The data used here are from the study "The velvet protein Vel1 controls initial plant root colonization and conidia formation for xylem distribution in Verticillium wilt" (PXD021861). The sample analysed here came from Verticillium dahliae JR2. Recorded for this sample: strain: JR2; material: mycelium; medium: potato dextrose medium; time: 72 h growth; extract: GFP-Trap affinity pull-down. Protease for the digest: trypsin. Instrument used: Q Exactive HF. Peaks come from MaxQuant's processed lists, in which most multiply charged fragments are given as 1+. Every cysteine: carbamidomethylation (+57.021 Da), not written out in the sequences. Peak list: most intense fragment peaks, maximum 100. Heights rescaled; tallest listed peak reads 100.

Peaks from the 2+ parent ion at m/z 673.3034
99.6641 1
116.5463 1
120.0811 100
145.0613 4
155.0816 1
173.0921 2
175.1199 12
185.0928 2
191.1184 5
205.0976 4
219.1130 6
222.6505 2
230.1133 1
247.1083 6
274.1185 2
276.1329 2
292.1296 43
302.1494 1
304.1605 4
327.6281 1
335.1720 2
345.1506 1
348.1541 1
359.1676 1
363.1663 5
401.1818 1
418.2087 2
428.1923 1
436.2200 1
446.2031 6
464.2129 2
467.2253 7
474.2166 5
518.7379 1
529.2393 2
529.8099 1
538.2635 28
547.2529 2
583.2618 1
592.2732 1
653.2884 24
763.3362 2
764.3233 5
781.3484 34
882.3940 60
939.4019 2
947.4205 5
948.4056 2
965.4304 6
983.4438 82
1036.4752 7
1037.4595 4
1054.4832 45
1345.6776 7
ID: SGFATTQDAYER (confidence 0.99)
Formula: C57H84N16O22
Theoretical neutral mass: 1344.5946 Da
Error: -1.8 ppm
Intensity explained: 91%
Bonds covered: 10 of 11
Protein: GST C-terminal domain-containing protein (BJF96_g2439, A0A2J8DIH4)
Position in protein: 205-216
Organism: Verticillium dahliae
Observed mass: 1344.592 Da
Stretches of unproven order: S1-G2
Peak annotations:
| m/z | ion |
|---|---|
| 120.08 | Imm-F |
| 145.06 | b2 |
| 155.08 | int AT-H2O |
| 173.09 | int AT |
| 175.12 | y1 |
| 191.12 | int FA-CO |
| 205.10 | int GF |
| 219.11 | int FA |
| 230.11 | int TQ |
| 274.12 | b3-H2O |
| 276.13 | int GFA |
| 292.13 | b3 |
| 304.16 | y2 |
| 335.17 | a4 |
| 363.17 | b4 |
| 436.22 | a5 |
| 446.20 | b5-H2O |
| 464.21 | b5 |
| 467.23 | y3 |
| 518.74 | y9-H2O++ |
| 538.26 | y4 |
| 547.25 | b6-H2O |
| 592.27 | y10-H2O++ |
| 653.29 | y5 |
| 763.34 | y6-H2O |
| 764.32 | y6-NH3 |
| 781.35 | y6 |
| 882.39 | y7 |
| 965.43 | y8-H2O |
| 983.44 | y8 |
| 1036.48 | y9-H2O |
| 1037.46 | y9-NH3 |
| 1054.48 | y9 |